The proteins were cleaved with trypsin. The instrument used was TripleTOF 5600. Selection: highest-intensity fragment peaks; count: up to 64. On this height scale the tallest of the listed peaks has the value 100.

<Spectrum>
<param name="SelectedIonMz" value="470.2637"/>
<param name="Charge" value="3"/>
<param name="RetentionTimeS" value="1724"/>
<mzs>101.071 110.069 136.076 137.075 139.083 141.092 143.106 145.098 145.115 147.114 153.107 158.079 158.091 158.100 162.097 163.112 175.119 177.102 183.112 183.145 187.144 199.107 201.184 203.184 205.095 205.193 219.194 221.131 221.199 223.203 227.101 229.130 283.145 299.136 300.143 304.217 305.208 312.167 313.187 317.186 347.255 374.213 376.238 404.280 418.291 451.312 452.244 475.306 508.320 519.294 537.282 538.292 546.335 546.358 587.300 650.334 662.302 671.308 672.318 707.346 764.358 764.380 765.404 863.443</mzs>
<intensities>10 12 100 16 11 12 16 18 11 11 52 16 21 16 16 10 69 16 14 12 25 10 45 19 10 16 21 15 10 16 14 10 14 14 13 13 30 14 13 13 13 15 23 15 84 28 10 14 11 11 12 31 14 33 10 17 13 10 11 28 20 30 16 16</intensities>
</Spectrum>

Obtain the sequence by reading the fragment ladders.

With a charge of 3+, the precursor at m/z 470.2637 amounts to 1407.769 Da as a neutral molecule.

y fragments, read from the C-terminus, starting with one water and one proton (19.018):
y1 175.119: +156.101 = R
y3 374.213: +199.094 = a gap, perhaps A + Q
y5 650.334: +276.121 = a gap, perhaps E + F
y6 707.346: +57.012 = G
y7 764.358: +57.012 = G
y8 863.443: +99.085 = V
MH+ exceeds the last y ion by 545.33, corresponding to a gap, perhaps L/I + Q, after taking off the terminal +304.21

We read the b series from the N-terminus, starting from a proton (1.007):
b1 418.291: +417.284 = L/I with the terminal +304.21
b2 546.358: +128.067 = Q

These steps get as far as [iTRAQ8plex]-LQVGG[gap 276.121][gap 199.094]R, leaving the gaps open. L = Leu or Ile.

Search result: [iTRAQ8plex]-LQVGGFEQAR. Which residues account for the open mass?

276.121 = FE (calculated 276.111)
199.094 = QA (calculated 199.096)
Whole peptide: calculated 1407.778 Da, measured 1407.769.

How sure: very strong
What each peak is:
ion	m/z
b_1	418.291
y_1	175.119
b_2	546.358
y_6	707.346
y_1-17	158.091
y_7	764.358
y_5	650.334
y_8	863.443
y_3	374.213
immonium Q	101.071
y_2-17	229.130